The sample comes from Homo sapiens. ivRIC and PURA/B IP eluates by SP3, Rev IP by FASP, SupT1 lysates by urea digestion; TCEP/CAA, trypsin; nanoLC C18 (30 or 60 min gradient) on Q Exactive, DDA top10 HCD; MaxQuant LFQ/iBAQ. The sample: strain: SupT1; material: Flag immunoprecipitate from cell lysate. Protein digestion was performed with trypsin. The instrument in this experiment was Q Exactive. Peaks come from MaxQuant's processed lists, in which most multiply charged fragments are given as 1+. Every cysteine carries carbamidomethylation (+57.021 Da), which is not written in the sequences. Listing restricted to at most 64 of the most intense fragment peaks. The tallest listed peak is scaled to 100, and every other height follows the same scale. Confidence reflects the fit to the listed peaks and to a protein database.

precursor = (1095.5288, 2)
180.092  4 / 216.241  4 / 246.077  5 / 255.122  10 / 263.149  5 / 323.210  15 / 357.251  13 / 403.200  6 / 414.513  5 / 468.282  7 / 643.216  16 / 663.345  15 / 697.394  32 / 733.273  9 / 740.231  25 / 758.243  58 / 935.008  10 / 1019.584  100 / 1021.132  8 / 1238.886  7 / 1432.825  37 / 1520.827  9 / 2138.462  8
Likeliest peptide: EEDCHSPTSKPPKPDQPLK
Conf.: 60%
Observed mass: 2189.043 Da
Annotation:
- y9, 1019.58
- b6, 758.24
- y13, 1432.83
- y6, 697.39
- b6-H2O, 740.23
- int. PPKPDQ, 663.35
- int. KPP, 323.21
- y3, 357.25
- y4-NH3, 468.28